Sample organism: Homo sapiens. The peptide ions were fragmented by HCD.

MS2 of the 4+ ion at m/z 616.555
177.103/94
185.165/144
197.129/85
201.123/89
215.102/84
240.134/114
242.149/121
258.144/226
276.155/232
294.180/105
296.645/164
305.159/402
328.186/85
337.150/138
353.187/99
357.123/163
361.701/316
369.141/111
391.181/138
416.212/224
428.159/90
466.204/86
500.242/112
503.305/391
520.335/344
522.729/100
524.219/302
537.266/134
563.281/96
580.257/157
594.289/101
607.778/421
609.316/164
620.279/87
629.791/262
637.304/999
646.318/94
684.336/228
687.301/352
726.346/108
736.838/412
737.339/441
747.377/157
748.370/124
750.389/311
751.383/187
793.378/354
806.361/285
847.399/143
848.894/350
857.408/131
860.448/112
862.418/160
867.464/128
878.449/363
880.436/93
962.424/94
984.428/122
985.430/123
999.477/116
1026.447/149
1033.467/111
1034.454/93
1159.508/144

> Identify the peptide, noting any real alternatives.
SANHNILQIVDVC(cam)HDVEKDEK (confident)

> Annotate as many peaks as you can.
int VD 215.10 | int LQ 242.15 | y2-H2O+ 258.14 | y2+ 276.16 | int IVD 328.19 | y3+ 391.18 | y8++ 500.24 | b5+ 524.22 | y9++ 580.26 | b6-NH3+ 620.28 | y10++ 629.79 | b6+ 637.30 | y11++ 687.30 | y12++ 736.84 | y12++ 13C 737.34 | b7+ 750.39 | y13++ 793.38 | y14-NH3++ 848.89 | y14++ 857.41 | b8-H2O+ 860.45 | y7+ 862.42 | b8+ 878.45 | y8+ 999.48 | y9+ 1159.51